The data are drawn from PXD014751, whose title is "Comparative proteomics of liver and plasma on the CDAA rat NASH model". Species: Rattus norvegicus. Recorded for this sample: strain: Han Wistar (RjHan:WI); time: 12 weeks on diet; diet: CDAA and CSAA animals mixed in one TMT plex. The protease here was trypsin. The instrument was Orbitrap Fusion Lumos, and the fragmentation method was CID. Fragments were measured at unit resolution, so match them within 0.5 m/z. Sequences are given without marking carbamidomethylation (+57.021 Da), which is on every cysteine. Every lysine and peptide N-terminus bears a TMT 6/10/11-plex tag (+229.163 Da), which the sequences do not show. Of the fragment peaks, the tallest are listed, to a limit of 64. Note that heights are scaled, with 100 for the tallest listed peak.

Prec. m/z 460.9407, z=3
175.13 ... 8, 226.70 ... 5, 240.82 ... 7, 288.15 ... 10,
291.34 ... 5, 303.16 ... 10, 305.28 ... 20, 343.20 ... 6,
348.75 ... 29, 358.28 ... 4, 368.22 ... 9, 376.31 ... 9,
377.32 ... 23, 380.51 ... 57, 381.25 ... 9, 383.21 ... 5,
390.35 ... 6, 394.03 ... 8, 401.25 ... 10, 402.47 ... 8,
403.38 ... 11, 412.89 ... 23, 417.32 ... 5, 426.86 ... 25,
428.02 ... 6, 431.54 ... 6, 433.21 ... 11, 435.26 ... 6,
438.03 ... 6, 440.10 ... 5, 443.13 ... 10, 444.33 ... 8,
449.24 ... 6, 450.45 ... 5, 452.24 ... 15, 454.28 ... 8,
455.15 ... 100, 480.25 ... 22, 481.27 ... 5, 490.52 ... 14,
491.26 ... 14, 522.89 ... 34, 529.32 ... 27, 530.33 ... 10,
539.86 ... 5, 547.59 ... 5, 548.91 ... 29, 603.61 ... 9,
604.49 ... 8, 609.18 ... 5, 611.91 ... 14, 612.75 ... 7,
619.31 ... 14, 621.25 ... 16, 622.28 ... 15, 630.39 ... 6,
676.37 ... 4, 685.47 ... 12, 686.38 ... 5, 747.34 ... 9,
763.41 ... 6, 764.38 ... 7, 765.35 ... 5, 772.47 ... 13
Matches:
1. IHESGVQILR: 99%
Mods: only the fixed ones | Chemical formula: C58[13C]4H106N17[15N]O17 | Theoretical neutral mass: 1379.8088 Da | Precursor mass error: -6.2 ppm | Bonds covered: 8 of 9 | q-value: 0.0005 | Observed mass: 1379.800 Da | Peptide ends: one end was not made by the enzyme
Fragment annotation: 175.13 [y1] | 288.15 [y2] | 401.25 [y3] | 529.32 [y4] | 685.47 [y6] | 772.47 [y7] | 480.25 [b2] | 305.28 [b3++] | 348.75 [b4++] | 377.32 [b5++] | 426.86 [b6++] | 491.26 [b7++] | 383.21 [y3-H2O] | 368.22 [b5-H2O++] | 452.24 [a2] | 455.15 [p-H2O+++] | 481.27 [b2 iso1] | 530.33 [y4 iso1] | 686.38 [y6 iso1]